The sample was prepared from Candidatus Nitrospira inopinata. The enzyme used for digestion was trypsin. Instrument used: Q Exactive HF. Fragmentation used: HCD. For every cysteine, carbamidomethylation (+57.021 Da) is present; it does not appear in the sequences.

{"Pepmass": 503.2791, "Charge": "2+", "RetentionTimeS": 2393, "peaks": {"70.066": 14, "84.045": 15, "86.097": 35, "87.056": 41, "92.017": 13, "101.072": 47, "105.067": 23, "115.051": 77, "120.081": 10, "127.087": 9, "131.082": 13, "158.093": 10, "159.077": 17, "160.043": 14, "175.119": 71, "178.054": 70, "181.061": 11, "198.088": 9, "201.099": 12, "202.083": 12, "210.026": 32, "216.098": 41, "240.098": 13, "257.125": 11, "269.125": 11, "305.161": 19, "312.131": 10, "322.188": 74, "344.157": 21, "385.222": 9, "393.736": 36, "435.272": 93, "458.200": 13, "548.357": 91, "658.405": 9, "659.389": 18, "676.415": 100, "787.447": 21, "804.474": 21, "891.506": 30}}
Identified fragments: [(175.119, "y1"), (322.188, "y2"), (435.272, "y3"), (548.357, "y4"), (676.415, "y5"), (804.474, "y6"), (891.506, "y7"), (115.051, "b1"), (202.083, "b2"), (458.200, "b4"), (158.093, "y1-17"), (305.161, "y2-17"), (659.389, "y5-17"), (787.447, "y6-17"), (312.131, "b3-18"), (87.056, "a1"), (198.088, "internal SQ-18"), (216.098, "internal SQ"), (257.125, "internal QQ"), (344.157, "internal SQQ"), (84.045, "Q-17 immonium"), (86.097, "L/I immonium"), (101.072, "Q immonium"), (120.081, "F immonium")]
Best hit: [+43.0058]-ASQQIIFR [90%]
Mods: carbamylation on the N-terminus
Formula: C44H72N14O13
Precursor error: +3.3 ppm
Share of listed intensity explained: 75%
Backbone bonds with an ion: 7 of 7
Protein: Nitrate oxidoreductase, beta subunit (nxrB, A0A0S4KR75)
Position in protein: 366-373
Neutral mass: 1004.544 Da
Residues whose order the peaks leave open: none